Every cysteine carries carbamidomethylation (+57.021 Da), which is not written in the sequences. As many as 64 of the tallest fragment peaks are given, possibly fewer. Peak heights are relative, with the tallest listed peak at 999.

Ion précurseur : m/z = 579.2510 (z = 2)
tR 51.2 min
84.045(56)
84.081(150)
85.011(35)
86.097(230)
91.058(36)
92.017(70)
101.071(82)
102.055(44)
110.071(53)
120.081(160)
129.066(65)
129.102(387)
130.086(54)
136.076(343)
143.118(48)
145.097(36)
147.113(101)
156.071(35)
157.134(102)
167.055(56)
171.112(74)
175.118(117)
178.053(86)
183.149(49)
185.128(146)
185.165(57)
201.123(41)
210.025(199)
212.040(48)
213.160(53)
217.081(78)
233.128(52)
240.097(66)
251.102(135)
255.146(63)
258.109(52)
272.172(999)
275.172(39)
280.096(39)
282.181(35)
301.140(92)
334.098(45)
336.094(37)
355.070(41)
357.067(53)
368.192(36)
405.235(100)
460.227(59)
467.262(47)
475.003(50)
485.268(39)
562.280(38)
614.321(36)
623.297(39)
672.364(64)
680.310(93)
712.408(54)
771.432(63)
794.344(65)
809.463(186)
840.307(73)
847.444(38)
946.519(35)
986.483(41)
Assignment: TDFNGYGNNR
Est. probability: 0.99
Alternative assignments: -
Modified residues: none
Theoretical neutral mass: 1156.4897 Da
Cleavages seen: 6 of 9
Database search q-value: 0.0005
Precursor neutral mass: 1156.487 Da
Stretches of unproven order: T1-D2, G7-N9
Fragment annotation: 175.118 = y1; 460.227 = y4; 623.297 = y5; 680.310 = y6; 794.344 = y7; 217.081 = b2; 120.081 = F immonium; 136.076 = Y immonium

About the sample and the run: The sample is from Arabidopsis thaliana. Experimental condition: material: seedlings, GFP immunoprecipitate. Enzyme used for proteolysis: trypsin. Run on Q Exactive Plus.